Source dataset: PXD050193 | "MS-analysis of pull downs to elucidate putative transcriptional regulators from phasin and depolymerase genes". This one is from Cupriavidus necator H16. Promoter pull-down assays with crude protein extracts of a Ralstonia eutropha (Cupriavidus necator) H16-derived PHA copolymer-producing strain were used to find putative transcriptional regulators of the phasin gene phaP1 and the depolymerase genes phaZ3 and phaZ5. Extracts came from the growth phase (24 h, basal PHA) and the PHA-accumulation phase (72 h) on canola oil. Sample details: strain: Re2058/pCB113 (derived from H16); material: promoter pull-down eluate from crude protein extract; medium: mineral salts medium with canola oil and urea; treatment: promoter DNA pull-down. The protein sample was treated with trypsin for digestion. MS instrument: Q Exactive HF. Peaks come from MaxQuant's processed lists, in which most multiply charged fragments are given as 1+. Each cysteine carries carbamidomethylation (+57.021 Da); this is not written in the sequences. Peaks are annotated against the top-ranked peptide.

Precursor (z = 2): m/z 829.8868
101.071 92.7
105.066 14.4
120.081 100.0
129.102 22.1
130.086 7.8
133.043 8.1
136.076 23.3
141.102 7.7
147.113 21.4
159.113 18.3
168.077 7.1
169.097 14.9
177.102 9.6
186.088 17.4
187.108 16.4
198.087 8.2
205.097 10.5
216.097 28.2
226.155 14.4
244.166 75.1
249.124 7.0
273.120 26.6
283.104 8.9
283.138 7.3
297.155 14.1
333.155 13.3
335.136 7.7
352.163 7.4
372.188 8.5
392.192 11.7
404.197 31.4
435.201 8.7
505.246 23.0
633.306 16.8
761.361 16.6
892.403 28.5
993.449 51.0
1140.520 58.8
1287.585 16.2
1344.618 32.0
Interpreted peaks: 147.11 -> y1 +K, 244.17 -> y2 +P, 404.20 -> y3 +C, 505.25 -> y4 +T, 633.31 -> y5 +Q, 761.36 -> y6 +Q, 892.40 -> y7 +M, 993.45 -> y8 +T, 1140.52 -> y9 +F, 1287.59 -> y10 +F, 1344.62 -> y11 +G, 187.11 -> b2 +VS, 372.19 -> b4 +QG, 129.10 -> y1-18, 130.09 -> y1-17, 226.16 -> y2-18, 169.10 -> b2-18, 297.16 -> b3-18, 159.11 -> a2, 177.10 -> int(GF-28), 186.09 -> int(QG), 198.09 -> int(SQ-18), 205.10 -> int(GF), 216.10 -> int(SQ), 249.12 -> int(FT), 273.12 -> int(SQG), 333.16 -> int(QGF), 101.07 -> imm. Q, 120.08 -> imm. F, 133.04 -> imm. C(cam)
ID: VSQGFFTMQQTCPK (prob. 99%)
Modified residues: only the fixed ones
Precursor mass error: -0.1 ppm
Bonds covered: 12 of 13
Neutral mass: 1657.759 Da